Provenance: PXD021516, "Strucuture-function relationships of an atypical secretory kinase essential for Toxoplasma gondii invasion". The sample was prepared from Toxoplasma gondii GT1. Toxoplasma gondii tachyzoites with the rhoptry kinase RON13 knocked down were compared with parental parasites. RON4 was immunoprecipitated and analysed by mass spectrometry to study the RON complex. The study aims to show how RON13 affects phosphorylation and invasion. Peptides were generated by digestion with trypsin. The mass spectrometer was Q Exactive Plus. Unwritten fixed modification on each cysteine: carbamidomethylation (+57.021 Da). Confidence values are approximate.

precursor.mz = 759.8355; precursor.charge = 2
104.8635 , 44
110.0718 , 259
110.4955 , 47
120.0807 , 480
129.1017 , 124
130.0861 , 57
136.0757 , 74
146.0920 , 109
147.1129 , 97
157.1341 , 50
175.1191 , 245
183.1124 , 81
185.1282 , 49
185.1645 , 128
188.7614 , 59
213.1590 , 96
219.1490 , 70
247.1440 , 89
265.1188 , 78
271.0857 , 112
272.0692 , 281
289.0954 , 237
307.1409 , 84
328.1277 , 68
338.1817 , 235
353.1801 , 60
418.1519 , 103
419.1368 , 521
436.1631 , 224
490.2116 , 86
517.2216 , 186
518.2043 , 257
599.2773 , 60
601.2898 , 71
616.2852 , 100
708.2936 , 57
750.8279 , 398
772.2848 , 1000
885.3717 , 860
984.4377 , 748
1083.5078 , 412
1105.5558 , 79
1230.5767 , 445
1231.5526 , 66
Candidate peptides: {"QCFVVLGCGCYR": 0.99}
Elemental formula: C64H99N19O18S3 | Intensity explained: 81% | Bond coverage: 7 of 11 | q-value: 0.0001 | From protein: Carbamoylphosphate synthetase (TGGT1_215260, S7UPU1) | Protein positions: 1127-1138 | Organism: Toxoplasma gondii | Measured neutral mass: 1517.656 Da
Peak assignments: y1 at 175.1191; y2 at 338.1817; y6 at 772.2848; y7 at 885.3717; y8 at 984.4377; y9 at 1083.5078; y10 at 1230.5767; b2 at 289.0954; b3 at 436.1631; b2-H2O at 271.0857; b2-NH3 at 272.0692; b3-H2O at 418.1519; b3-NH3 at 419.1368; b4-H2O at 517.2216; b4-NH3 at 518.2043; b5-H2O at 616.2852; prec-H2O++ at 750.8279; int VL-CO at 185.1645; int VL at 213.1590; int FV-CO at 219.1490; int FV at 247.1440; Imm-F at 120.0807; Imm-Y at 136.0757